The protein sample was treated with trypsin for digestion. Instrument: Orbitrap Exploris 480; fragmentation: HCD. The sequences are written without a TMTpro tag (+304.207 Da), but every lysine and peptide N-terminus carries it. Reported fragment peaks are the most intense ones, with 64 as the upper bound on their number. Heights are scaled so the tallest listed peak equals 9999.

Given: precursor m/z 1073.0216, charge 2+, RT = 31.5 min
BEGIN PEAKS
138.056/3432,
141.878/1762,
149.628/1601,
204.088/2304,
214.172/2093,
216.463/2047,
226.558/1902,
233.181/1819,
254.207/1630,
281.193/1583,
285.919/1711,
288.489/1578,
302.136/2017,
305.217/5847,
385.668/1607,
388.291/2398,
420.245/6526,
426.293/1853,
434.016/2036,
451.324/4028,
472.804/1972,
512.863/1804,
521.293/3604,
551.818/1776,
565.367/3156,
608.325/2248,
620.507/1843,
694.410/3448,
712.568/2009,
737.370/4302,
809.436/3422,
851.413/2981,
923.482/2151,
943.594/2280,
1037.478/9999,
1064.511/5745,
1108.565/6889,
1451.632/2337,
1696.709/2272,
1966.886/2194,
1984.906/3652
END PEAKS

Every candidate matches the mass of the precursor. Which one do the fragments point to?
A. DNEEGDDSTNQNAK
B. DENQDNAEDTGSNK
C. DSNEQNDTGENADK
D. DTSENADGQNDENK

Option: D; peptide: DTSENADGQNDENK. Matched fragment ions of the b and y series: 2 for A, 3 for B, 2 for C and 13 for D.

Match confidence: 0.99
Assigned peaks: [(451.324, "y1"), (565.367, "y2"), (694.410, "y3"), (809.436, "y4"), (923.482, "y5"), (1108.565, "y7"), (420.245, "b1"), (521.293, "b2"), (608.325, "b3"), (737.370, "b4"), (851.413, "b5"), (1037.478, "b7"), (1451.632, "b11"), (1064.511, "prec-NH3(2+)"), (305.217, "cleaved tag")]